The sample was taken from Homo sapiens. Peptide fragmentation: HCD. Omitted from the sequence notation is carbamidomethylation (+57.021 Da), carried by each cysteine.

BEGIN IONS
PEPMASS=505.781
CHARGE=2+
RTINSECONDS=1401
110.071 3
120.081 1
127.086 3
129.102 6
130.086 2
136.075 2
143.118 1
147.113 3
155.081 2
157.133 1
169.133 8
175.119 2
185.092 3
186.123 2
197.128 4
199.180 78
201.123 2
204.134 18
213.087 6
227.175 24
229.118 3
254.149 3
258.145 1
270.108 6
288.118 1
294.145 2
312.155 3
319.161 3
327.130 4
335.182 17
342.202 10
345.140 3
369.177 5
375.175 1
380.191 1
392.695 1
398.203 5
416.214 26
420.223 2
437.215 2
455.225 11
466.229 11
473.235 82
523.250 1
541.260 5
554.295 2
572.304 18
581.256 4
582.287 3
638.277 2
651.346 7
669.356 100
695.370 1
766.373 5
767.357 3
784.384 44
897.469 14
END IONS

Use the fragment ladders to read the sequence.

The precursor's neutral mass is 1009.547 Da, given m/z 505.781 and charge 2+.

From a start of water plus a proton (19.018), the y ions read from the C-terminal end:
y1 147.113: +128.095 = K
y2 204.134: +57.021 = G
y3 319.161: +115.027 = D
y4 416.214: +97.053 = P
y5 473.235: +57.021 = G
y6 572.304: +99.069 = V
y7 669.356: +97.052 = P
y8 784.384: +115.028 = D
y9 897.469: +113.085 = L/I
MH+ minus the last y ion: 113.09 = L/I

Starting from a proton (1.007), the b series reads from the N-terminus:
b2 227.175: +226.168 = possibly L/I + L/I
b3 342.202: +115.027 = D

Peptide matched to the spectrum: ILDPVGPDGK, computed mass 1009.544 Da. The ladders do not distinguish L from I.

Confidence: very strong
Marked peaks: 127.086 internal GP-CO | 129.102 y1-H2O | 130.086 y1-NH3 | 147.113 y1 | 155.081 internal GP | 169.133 internal PV-CO | 185.092 internal DP-CO | 186.123 y2-H2O | 197.128 internal PV | 199.180 a2 | 201.123 internal LD-CO | 204.134 y2 | 213.087 internal DP | 227.175 b2 | 229.118 internal LD | 254.149 internal PVG | 270.108 internal GPD | 312.155 internal DPV | 319.161 y3 | 327.130 internal GPDG | 335.182 y7^2+ | 342.202 b3 | 369.177 internal DPVG | 392.695 y8^2+ | 398.203 y4-H2O | 416.214 y4 | 455.225 y5-H2O | 466.229 internal PVGPD | 473.235 y5 | 523.250 internal PVGPDG | 554.295 y6-H2O | 572.304 y6 | 651.346 y7-H2O | 669.356 y7 | 766.373 y8-H2O | 767.357 y8-NH3 | 784.384 y8 | 897.469 y9